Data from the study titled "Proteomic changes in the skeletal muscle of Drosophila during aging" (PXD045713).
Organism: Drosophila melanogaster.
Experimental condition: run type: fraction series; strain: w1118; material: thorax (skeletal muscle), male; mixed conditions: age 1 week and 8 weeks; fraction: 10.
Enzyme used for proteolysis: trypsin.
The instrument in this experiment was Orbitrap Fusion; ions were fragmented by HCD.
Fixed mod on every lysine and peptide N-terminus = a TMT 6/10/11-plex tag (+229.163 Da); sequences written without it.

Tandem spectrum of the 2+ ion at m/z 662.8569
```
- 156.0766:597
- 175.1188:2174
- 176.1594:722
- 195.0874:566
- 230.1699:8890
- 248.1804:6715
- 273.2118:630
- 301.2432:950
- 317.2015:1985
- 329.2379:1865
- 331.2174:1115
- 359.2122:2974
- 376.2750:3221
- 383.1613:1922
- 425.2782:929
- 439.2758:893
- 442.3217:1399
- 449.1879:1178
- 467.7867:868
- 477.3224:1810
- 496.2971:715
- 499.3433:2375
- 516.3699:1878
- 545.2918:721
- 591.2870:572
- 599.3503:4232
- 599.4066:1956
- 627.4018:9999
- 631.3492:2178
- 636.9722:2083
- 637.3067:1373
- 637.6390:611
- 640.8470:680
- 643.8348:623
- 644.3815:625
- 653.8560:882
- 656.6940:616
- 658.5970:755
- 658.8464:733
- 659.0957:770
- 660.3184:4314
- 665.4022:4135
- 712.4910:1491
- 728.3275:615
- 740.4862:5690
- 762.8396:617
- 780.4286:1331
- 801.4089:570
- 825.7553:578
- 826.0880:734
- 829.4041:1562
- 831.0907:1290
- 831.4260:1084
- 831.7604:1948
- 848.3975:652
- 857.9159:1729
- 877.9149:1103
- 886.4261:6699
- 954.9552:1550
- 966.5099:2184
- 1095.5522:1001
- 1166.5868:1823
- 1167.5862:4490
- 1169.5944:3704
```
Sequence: EWDSTTK (confidence 45%); alternatively EDWSTTK (confidence 25%)
Peak annotations (top candidate): 230.1699 = intact tag; 660.3184 = b3+; 665.4022 = y4+; 376.2750 = y1+; 359.2122 = b1+; 966.5099 = y6+; 477.3224 = y2+; 780.4286 = y5+; 331.2174 = a1+; 653.8560 = precursor-H2O++; 545.2918 = b2+; 848.3975 = b5+